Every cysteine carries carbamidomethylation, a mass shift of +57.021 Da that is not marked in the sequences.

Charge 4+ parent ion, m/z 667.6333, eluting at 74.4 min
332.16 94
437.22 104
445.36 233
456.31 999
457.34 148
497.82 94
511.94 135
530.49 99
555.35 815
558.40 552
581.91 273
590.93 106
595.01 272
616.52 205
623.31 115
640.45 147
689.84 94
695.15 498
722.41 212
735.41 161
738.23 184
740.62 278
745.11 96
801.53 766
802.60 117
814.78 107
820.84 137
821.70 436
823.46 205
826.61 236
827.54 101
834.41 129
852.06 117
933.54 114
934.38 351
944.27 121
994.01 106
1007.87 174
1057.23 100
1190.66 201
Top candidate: IIFALPGNPVSAVVTCNLFVVPALR
Confidence: 90%
Mods: only the fixed ones | Formula: C125H203N31O31S | Calculated monoisotopic mass: 2666.4982 Da | Mass error: +2.2 ppm | Share of listed intensity explained: 74% | Backbone bonds with an ion: 13 of 24 | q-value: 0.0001 | Measured neutral mass: 2666.504 Da | Order not fixed by the main ion series: I1-A4, P6-N8, P9-V10, S11-A12, C16-L18, P22-A23, L24-R25
Matched peaks: b4 = 445.36, y4 = 456.31, y4 isotope = 457.34, b10^2 = 511.94, y5 = 555.35, b5 = 558.40, b12-H2O^2 = 581.91, b12^2 = 590.93, y10^2 = 595.01, b13^2 = 640.45, b14^2 = 689.84, y12^2 = 695.15, y13-H2O^2 = 735.41, b15^2 = 740.62, y7 = 801.53, y7 isotope = 802.60, y15^2 = 823.46, b8 = 826.61, b8 isotope = 827.54, b18^2 = 934.38, b19^2 = 1007.87, b20^2 = 1057.23, b23^2 = 1190.66

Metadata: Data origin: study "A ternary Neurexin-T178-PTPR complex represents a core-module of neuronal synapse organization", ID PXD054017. The study's record names Mus musculus and Rattus norvegicus. Experimental condition: material: brain membrane fraction; treatment: control IgG affinity purification; method: Orbitrap Elite, CID top10. Digestion of the proteins employed trypsin. Fragmented using CID. The fragment scans are low resolution (about ±0.5 m/z).